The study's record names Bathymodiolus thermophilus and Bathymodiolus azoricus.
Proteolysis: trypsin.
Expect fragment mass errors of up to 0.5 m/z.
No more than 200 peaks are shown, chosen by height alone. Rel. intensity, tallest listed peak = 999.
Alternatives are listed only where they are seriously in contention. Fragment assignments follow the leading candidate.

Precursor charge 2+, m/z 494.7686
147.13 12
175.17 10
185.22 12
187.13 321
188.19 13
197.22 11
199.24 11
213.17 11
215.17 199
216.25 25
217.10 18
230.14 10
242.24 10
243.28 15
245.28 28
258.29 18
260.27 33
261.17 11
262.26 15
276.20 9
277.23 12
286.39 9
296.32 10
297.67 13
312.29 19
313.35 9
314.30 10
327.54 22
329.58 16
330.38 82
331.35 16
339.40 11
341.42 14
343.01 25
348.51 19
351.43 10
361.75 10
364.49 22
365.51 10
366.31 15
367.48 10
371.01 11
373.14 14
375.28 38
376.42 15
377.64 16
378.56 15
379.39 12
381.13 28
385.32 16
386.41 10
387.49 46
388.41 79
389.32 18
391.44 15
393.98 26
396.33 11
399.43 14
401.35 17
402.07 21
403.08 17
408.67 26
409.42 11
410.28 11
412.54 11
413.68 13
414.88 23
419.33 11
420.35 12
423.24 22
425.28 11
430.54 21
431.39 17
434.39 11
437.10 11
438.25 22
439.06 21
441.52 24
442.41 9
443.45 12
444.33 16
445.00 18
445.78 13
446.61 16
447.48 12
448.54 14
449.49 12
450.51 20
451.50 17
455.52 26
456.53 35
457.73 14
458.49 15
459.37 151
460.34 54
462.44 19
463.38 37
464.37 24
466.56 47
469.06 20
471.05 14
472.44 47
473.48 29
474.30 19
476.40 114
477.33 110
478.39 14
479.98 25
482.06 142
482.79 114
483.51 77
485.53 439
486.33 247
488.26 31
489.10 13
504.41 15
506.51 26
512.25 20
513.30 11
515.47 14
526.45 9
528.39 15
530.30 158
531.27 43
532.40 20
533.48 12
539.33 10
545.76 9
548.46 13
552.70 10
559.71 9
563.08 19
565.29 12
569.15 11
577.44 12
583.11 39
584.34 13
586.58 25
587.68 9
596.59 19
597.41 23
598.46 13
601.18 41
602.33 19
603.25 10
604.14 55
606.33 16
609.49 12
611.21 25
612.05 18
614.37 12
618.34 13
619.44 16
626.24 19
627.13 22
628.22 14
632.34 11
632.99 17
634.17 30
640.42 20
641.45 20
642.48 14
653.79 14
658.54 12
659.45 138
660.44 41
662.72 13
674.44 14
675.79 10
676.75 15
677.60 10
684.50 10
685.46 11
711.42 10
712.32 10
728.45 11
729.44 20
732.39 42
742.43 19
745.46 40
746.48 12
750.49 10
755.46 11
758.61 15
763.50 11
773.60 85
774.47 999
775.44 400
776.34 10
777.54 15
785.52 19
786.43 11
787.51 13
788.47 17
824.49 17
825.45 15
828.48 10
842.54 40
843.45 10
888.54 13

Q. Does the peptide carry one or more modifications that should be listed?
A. Nope.

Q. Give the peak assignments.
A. 260.27 [y2+ +IK], 388.41 [y3+ +Q], 459.37 [y4+ +A], 659.45 [y6+ +EA], 774.47 [y7+ +D], 215.17 [b2+ +TL], 530.30 [b5+ +DEA], 842.54 [b8+ +AQI], 187.13 [a2+], 330.38 [b3+ or y6++], 485.53 [prec-H2O++], 389.32 [y3+ M+1], 460.34 [y4+ M+1], 531.27 [b5+ M+1], 660.44 [y6+ M+1], 775.44 [y7+ M+1], 843.45 [b8+ M+1]

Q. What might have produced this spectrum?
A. TLDEAAQIK - 0.99

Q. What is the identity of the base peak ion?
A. Peak m/z 774.47 -> y7+: the last 7 residues (DEAAQIK), charge 1+.